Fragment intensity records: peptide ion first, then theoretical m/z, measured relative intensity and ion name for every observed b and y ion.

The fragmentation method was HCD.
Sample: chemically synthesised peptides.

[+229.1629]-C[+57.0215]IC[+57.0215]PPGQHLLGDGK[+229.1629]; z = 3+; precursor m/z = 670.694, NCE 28
	[376.276,120] y1
	[390.201,20] b1
	[433.297,300] y2
	[484.790,200] y7++
	[503.285,50] b2
	[548.324,100] y3
	[590.284,1000] b8++
	[605.346,630] y4
	[646.826,690] b9++
	[663.316,300] b3
	[674.383,150] y11++
	[703.368,470] b10++
	[718.430,660] y5
	[731.878,50] b11++
	[754.398,20] y12++
	[789.392,110] b12++
	[817.903,20] b13++
	[831.514,210] y6
	[914.443,40] b6
	[968.573,60] y7
	[1042.501,190] b7

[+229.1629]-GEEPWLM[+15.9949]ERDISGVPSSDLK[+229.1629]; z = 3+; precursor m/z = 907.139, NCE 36
	[287.192,70] b1
	[376.276,372] y1
	[416.234,256] b2
	[438.255,163] y6++
	[489.360,907] y2
	[545.277,558] b3
	[604.387,70] y3
	[642.330,70] b4
	[691.419,140] y4
	[744.853,93] b10++
	[751.922,163] y12++
	[778.451,93] y5
	[816.444,116] y13++
	[828.409,233] b5
	[873.422,70] b13++
	[875.504,1000] y6
	[922.956,93] b14++
	[941.493,279] b6
	[974.572,47] y7
	[1031.593,116] y8
	[1088.069,93] y17++
	[1116.028,140] b18++
	[1118.625,140] y9
	[1152.591,47] y18++
	[1172.570,23] b19++
	[1231.710,116] y10
	[1346.736,70] y11

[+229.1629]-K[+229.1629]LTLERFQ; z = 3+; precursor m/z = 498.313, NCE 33
	[147.076,474] y1
	[294.145,316] y2
	[294.218,579] b1++
	[350.760,351] b2++
	[401.284,632] b3++
	[450.246,210] y3
	[457.826,579] b4++
	[522.347,1000] b5++
	[579.289,105] y4
	[600.397,88] b6++
	[692.373,228] y5
	[793.420,316] y6
	[906.504,263] y7

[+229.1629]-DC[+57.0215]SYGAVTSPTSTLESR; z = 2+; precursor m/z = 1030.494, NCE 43
	[175.119,540] y1
	[262.151,900] y2
	[345.197,760] b1
	[391.194,110] y3
	[504.278,110] y4
	[505.228,380] b2
	[592.260,500] b3
	[605.325,100] y5
	[692.357,100] y6
	[755.323,310] b4
	[812.345,780] b5
	[883.382,1000] b6
	[890.458,190] y8
	[977.490,120] y9
	[982.450,320] b7
	[1078.537,100] y10
	[1083.498,150] b8
	[1170.530,80] b9
	[1177.606,90] y11
	[1248.643,60] y12
	[1305.664,90] y13
	[1715.791,70] y16

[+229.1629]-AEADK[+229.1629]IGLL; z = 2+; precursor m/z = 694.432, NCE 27
	[301.207,160] b1
	[302.207,20] y3
	[415.292,10] y4
	[430.250,190] b2
	[487.290,160] b5++
	[501.287,50] b3
	[543.832,520] b6++
	[544.332,290] y8++
	[572.342,290] b7++
	[616.314,510] b4
	[628.884,1000] b8++
	[772.549,340] y5
	[887.576,30] y6
	[958.613,60] y7
	[1087.656,50] y8

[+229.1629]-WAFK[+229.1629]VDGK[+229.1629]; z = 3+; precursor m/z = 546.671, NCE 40
	[376.276,200] y1
	[416.250,340] b1
	[433.297,1000] y2
	[487.287,290] b2
	[496.310,150] b4++
	[502.829,100] y5++
	[545.844,50] b5++
	[548.324,330] y3
	[576.363,190] y6++
	[603.358,450] b6++
	[611.882,360] y7++
	[631.869,20] b7++
	[634.355,160] b3
	[647.393,300] y4
	[1004.650,40] y5
	[1151.719,20] y6
	[1222.756,20] y7

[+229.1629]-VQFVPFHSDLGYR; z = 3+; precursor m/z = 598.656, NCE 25
	[175.119,40] y1
	[395.204,40] y3
	[424.206,600] y7++
	[457.297,240] b2
	[508.288,240] y4
	[542.811,240] b7++
	[546.267,960] y9++
	[586.327,120] b8++
	[604.366,880] b3
	[623.315,160] y5
	[643.840,240] b9++
	[700.382,40] b10++
	[703.434,1000] b4
	[710.347,680] y6
	[728.893,80] b11++
	[847.406,360] y7
	[947.555,400] b6
	[994.474,120] y8
	[1091.527,640] y9

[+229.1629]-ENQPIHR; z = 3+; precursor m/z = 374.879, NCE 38
	[156.593,80] y2++
	[175.119,1000] y1
	[261.661,70] y4++
	[312.178,730] y2
	[359.213,590] b1
	[425.262,370] y3
	[473.256,480] b2
	[522.315,530] y4
	[601.314,220] b3

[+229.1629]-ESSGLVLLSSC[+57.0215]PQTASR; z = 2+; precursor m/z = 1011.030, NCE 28
	[175.119,150] y1
	[359.213,450] b1
	[446.245,150] b2
	[533.277,180] b3
	[590.298,180] b4
	[659.347,410] y6
	[703.382,610] b5
	[802.451,1000] b6
	[819.378,210] y7
	[906.410,330] y8
	[915.535,780] b7
	[993.442,1000] y9
	[1028.619,650] b8
	[1106.526,590] y10
	[1115.651,240] b9
	[1219.610,770] y11
	[1318.678,350] y12
	[1362.714,200] b11
	[1488.784,150] y14
	[1662.848,190] y16

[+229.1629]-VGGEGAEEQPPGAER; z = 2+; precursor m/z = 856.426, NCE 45
	[175.119,1000] y1
	[304.162,90] y2
	[329.239,540] b1
	[375.199,80] y3
	[386.260,270] b2
	[432.220,120] y4
	[443.282,240] b3
	[529.273,290] y5
	[572.324,380] b4
	[626.326,820] y6
	[629.346,590] b5
	[700.383,540] b6
	[754.384,220] y7
	[829.425,600] b7
	[883.427,150] y8
	[958.468,300] b8
	[1012.469,30] y9
	[1083.506,20] y10
	[1086.526,90] b9
	[1140.528,130] y11
	[1269.571,20] y12
	[1326.592,20] y13
	[1383.614,80] y14

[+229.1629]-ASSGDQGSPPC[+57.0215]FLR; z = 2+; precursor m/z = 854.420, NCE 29
	[175.119,200] y1
	[301.207,230] b1
	[388.239,110] b2
	[435.271,30] y3
	[475.271,90] b3
	[532.293,30] b4
	[647.320,1000] b5
	[775.378,120] b6
	[789.408,420] y6
	[832.400,100] b7
	[919.432,630] b8
	[933.461,90] y8
	[1061.520,780] y9
	[1233.568,120] y11
	[1273.568,30] b11
	[1320.600,130] y12
	[1407.632,220] y13
	[1420.636,30] b12
	[1533.720,110] b13

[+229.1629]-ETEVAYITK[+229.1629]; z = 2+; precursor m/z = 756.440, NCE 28
	[359.213,820] b1
	[376.276,660] y1
	[460.260,250] b2
	[477.323,1000] y2
	[589.303,950] b3
	[590.407,540] y3
	[688.371,780] b4
	[753.471,640] y4
	[759.409,870] b5
	[824.508,640] y5
	[922.472,460] b6
	[923.576,220] y6
	[1035.556,340] b7
	[1052.619,120] y7
	[1136.604,120] b8
	[1153.667,230] y8

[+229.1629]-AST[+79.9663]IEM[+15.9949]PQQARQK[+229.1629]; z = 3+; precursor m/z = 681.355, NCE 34
	[301.207,280] b1
	[366.240,70] y4++
	[376.276,200] y1
	[388.239,160] b2
	[430.269,50] y5++
	[504.334,150] y2
	[542.825,650] y7++
	[569.253,100] b3
	[616.343,480] y8++
	[680.864,1000] y9++
	[737.406,780] y10++
	[811.380,260] b5
	[958.415,100] b6